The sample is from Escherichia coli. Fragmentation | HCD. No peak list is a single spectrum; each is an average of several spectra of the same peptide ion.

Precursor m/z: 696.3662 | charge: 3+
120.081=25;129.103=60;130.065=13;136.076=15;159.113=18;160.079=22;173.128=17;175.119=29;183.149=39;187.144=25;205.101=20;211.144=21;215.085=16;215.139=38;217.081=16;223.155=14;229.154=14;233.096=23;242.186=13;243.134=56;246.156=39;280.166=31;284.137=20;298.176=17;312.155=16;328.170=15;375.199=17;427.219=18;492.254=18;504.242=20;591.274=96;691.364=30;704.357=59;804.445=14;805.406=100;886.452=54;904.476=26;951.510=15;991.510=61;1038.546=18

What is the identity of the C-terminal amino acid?
Arginine [R].

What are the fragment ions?
175.119 y1
246.156 y2
375.199 y3
504.242 y4
591.274 y5
704.357 y6
805.406 y7
904.476 y8
991.510 y9
233.096 b2
886.452 b7
492.254 b8++
215.085 b2-H2O
328.170 b3-H2O
205.101 a2
183.149 internal-PL-CO
187.144 internal-TL-CO
211.144 internal-PL
215.139 internal-TL
217.081 internal-SE
242.186 internal-LK
280.166 internal-PLS-H2O
284.137 internal-PW
298.176 internal-PLS
427.219 internal-EPLS

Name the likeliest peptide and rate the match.
MTLKPWEPLSVTLSEEAR 99%

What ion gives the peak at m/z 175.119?
m/z 175.119 represents y1, namely the last residue (R), charge 1+.

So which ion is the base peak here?
The annotation at m/z 805.406 is y7, which stands for the last 7 residues (TLSEEAR), charge 1+.

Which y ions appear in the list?
y1, y2, y3, y4, y5, y6, y7, y8 and y9.

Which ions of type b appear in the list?
b2, b7 and b8.